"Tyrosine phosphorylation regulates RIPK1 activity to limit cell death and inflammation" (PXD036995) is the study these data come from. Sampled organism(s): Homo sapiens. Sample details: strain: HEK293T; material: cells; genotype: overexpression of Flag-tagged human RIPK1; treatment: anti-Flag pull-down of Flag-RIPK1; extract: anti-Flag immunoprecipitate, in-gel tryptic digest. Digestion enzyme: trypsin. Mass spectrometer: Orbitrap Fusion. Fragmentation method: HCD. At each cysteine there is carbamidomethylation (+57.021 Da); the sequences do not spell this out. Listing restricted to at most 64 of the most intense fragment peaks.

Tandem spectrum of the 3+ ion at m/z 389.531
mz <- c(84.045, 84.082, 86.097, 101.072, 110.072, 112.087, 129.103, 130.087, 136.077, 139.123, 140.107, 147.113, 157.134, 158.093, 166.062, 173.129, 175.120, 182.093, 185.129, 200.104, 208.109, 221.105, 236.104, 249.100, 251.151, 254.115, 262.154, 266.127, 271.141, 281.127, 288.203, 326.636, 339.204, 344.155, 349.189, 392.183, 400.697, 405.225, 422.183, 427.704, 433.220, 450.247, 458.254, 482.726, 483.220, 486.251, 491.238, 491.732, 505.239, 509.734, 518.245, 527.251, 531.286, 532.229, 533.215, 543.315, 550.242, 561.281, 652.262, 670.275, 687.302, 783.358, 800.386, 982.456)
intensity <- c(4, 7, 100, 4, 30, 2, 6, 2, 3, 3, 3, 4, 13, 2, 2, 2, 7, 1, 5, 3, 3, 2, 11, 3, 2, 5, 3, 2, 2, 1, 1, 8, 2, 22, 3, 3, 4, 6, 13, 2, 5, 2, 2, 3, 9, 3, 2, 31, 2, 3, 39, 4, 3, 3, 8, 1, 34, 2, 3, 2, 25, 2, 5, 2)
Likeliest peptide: LAQ[-17.0265]ALHQCSR
Probability: 60%
Not ruled out: anything else (40%)
Interpreted peaks: 175.120 y1+ | 262.154 y2+ | 422.183 y3+ | 550.242 y4+ | 687.302 y5+ | 344.155 y5++ | 800.386 y6+ | 400.697 y6++ | 982.456 y8+ | 491.732 y8++ | 527.251 y9++ | 185.129 b2+ | 158.093 y1-NH3+ | 532.229 y4-H2O+ | 533.215 y4-NH3+ | 670.275 y5-NH3+ | 783.358 y6-NH3+ | 392.183 y6-NH3++ | 427.704 y7-NH3++ | 482.726 y8-H2O++ | 483.220 y8-NH3++ | 518.245 y9-H2O++ | 349.189 b4-H2O+ | 157.134 a2+ | 251.151 LH internal | 254.115 AQ[-17.0265]A internal | 266.127 HQ internal | 433.220 Q[-17.0265]ALH internal | 450.247 ALHQ internal | 84.045 immonium Q-NH3 | 86.097 immonium L/I | 101.072 immonium Q | 110.072 immonium H | 112.087 immonium R-NH3